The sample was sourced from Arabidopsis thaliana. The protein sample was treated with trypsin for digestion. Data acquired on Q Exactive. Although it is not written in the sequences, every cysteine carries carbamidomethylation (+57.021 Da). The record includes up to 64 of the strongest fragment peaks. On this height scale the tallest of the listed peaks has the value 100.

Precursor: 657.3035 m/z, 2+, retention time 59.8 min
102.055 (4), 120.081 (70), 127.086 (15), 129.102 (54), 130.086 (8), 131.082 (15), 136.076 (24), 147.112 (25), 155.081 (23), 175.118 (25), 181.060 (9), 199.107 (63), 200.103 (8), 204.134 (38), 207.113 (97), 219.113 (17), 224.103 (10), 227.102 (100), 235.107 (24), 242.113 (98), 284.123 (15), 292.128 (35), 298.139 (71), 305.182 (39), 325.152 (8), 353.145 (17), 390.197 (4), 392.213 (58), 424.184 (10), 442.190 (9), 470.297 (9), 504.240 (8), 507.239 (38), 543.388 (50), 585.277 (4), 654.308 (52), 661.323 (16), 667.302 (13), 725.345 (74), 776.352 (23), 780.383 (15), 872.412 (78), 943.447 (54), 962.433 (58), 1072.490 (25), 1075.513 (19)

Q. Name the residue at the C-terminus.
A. K (lysine).

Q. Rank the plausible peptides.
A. SGPEAFAFDSTGK (99%)

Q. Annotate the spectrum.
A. 102.055 -> immonium E | 120.081 -> immonium F | 127.086 -> int. GP-CO | 129.102 -> y1-H2O | 130.086 -> y1-NH3 | 147.112 -> y1 | 155.081 -> int. GP | 199.107 -> int. PE-CO | 204.134 -> y2 | 219.113 -> int. AF | 224.103 -> b3-H2O | 227.102 -> int. PE | 242.113 -> b3 | 284.123 -> int. GPE | 298.139 -> int. PEA | 305.182 -> y3 | 353.145 -> b4-H2O | 392.213 -> y4 | 424.184 -> b5-H2O | 442.190 -> b5 | 507.239 -> y5 | 585.277 -> y11²⁺ | 654.308 -> y6 | 725.345 -> y7 | 872.412 -> y8 | 943.447 -> y9 | 1072.490 -> y10
Apparently also in the isolation window: SFGAAVIYNNEK (2+), giving 235.107 -> b2 | 292.128 -> b3 | 390.197 -> y3 | 504.240 -> y4 | 667.302 -> y5 | 780.383 -> y6